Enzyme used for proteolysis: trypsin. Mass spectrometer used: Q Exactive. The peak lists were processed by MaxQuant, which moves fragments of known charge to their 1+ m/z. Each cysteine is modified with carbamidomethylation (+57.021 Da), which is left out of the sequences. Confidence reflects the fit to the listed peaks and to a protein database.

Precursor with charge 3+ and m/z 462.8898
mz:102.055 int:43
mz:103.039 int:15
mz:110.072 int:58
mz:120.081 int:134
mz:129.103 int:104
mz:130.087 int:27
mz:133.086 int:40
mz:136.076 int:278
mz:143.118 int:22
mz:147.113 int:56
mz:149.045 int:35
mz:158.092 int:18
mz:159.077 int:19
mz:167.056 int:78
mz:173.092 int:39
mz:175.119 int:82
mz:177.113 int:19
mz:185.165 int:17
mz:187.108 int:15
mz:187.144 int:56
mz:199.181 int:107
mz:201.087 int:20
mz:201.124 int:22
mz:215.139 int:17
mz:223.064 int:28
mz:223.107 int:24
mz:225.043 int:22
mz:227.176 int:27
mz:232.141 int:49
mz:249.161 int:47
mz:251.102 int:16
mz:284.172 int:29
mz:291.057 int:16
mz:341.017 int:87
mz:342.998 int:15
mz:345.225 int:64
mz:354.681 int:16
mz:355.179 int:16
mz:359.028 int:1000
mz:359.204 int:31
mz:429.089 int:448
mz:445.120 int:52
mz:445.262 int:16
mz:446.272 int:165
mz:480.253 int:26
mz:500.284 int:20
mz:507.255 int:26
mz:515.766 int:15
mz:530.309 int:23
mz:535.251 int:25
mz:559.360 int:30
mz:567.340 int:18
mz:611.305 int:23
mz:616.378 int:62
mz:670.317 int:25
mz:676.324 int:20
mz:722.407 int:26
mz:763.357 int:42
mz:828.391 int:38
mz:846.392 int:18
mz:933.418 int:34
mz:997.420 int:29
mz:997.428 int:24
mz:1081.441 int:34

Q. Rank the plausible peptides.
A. LLYSM[+15.9949]SMNFHK (0.99)

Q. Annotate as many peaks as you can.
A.
| m/z | ion |
|---|---|
| 147.113 | y1+ |
| 284.172 | y2+ |
| 676.324 | y5+ |
| 763.357 | y6+ |
| 997.420 | y8+ |
| 227.176 | b2+ |
| 129.103 | y1-H2O+ |
| 130.087 | y1-NH3+ |
| 846.392 | y7-CH4SO+ |
| 199.181 | a2+ |
| 110.072 | imm. H |
| 120.081 | imm. F |
| 136.076 | imm. Y |

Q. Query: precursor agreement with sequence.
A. Calc. m/z 462.8897, error +0.3 ppm.

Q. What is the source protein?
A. Clathrin heavy chain (Tb10.70.0830, Q38B01), residues 1232 to 1242.

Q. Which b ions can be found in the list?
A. b2.

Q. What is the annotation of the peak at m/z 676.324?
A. The peak at m/z 676.324 belongs to y5+, i.e. the last 5 residues (MNFHK), charge 1+.